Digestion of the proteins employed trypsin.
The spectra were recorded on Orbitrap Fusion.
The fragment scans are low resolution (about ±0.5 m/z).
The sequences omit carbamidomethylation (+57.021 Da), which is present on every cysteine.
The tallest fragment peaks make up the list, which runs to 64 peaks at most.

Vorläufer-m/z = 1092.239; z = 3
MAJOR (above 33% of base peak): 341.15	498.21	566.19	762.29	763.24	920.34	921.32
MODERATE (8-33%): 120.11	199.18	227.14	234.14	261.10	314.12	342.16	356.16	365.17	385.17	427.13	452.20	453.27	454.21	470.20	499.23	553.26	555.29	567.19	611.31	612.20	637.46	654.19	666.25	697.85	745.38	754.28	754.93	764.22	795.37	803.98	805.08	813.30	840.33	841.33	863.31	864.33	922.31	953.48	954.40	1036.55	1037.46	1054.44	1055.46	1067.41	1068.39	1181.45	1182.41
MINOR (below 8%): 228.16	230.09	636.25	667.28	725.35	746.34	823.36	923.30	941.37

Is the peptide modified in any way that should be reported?
The answer is no.

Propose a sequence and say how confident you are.
LIEAALNDLTPDQIVLFVQNFGTPVNSMSK, 99%

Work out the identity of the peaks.
120.11 is imm. F; 199.18 is a2; 227.14 is b2; 234.14 is y2; 356.16 is b3; 365.17 is y3; 427.13 is b4; 452.20 is y4; 470.20 is a5; 498.21 is b5; 499.23 is b5 isotope; 566.19 is y5; 567.19 is y5 isotope; 611.31 is b6; 725.35 is b7; 762.29 is y7; 763.24 is y7 isotope; 803.98 is b15^2; 823.36 is b8-NH3; 840.33 is b8; 863.31 is y8; 864.33 is y8 isotope; 920.34 is y9; 921.32 is y9 isotope; 941.37 is y17^2; 953.48 is b9; 1036.55 is b10-H2O; 1054.44 is b10; 1055.46 is b10 isotope; 1067.41 is y10; 1068.39 is y10 isotope; 1181.45 is y11; 1182.41 is y11 isotope

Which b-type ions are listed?
b2, b3, b4, b5, b6, b7, b8, b9, b10 and b15.

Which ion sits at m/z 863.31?
m/z 863.31 is identified as y8, representing the last 8 residues (TPVNSMSK), charge 1+.

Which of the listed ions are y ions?
y2, y3, y4, y5, y7, y8, y9, y10, y11 and y17.

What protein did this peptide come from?
Integrator complex subunit 1 (IntS1, Q9W1C5, Drosophila melanogaster), residues 1163 to 1192.